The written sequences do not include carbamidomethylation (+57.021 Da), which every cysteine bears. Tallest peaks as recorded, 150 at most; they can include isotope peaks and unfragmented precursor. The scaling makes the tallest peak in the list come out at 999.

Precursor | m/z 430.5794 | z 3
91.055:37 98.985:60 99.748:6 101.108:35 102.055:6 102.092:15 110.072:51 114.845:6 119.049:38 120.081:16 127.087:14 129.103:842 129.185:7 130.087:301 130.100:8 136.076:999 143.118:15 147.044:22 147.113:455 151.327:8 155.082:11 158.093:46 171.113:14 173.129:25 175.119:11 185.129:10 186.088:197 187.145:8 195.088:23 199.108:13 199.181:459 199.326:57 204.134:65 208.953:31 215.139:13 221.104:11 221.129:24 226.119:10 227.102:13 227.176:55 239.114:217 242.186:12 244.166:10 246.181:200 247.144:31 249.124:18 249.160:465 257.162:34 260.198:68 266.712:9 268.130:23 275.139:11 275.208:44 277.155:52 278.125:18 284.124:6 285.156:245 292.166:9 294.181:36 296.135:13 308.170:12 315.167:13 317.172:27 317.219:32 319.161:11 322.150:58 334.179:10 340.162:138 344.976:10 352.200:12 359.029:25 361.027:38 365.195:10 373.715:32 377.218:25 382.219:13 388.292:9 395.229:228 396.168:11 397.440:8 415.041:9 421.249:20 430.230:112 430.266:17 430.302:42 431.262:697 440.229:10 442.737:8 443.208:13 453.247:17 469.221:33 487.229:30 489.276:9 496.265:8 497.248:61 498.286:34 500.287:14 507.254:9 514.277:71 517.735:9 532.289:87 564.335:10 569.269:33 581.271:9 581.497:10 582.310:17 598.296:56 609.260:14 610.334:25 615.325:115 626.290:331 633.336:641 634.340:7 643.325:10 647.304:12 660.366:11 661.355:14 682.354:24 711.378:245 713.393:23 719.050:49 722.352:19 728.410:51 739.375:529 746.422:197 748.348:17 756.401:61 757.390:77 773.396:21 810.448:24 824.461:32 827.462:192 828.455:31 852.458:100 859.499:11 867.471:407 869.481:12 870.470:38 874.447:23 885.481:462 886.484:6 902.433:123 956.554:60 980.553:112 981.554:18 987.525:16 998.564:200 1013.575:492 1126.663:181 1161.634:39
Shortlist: {"YLGPARDELKK": "99%"}
Modifications: none | Calculated mass: 1288.7139 Da | Intensity explained: 34% | Backbone bonds with an ion: 8 of 10 | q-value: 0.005 | From protein: Class II fructose-1,6-bisphosphate aldolase (fba, A0A0B7GVL6) | Residues whose order the peaks leave open: A5-D7
Identified fragments: [(101.108, "imm. K"), (102.055, "imm. E"), (129.103, "y1-H2O+"), (130.087, "y1-NH3+"), (136.076, "imm. Y"), (147.113, "y1+"), (226.119, "internal GPA"), (249.160, "a2+"), (275.208, "y2+"), (277.155, "b2+"), (308.170, "y5-NH3++"), (334.179, "b3+"), (382.219, "internal GPAR"), (388.292, "y3+"), (421.249, "y7-H2O++"), (440.229, "internal PARD"), (443.208, "b8-NH3++"), (498.286, "y9-H2O++"), (569.269, "internal PARDE"), (682.354, "internal PARDEL"), (773.396, "b7+"), (859.499, "y7+"), (874.447, "a8+"), (902.433, "b8+"), (956.554, "y8+"), (1013.575, "y9+"), (1126.663, "y10+")]
Further peaks fit a co-eluting peptide: LITHTFK (2+), giving b2+ 227.176, y2+ 294.181, y3+ 395.229, y4+ 532.289, y5+ 633.336, y6+ 746.422

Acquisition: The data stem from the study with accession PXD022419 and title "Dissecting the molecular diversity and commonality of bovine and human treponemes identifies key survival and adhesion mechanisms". Sample details: organism: Treponema phagedenis; material: cell pellet. Proteins were subjected to digestion with trypsin. Spectra were acquired on Q Exactive.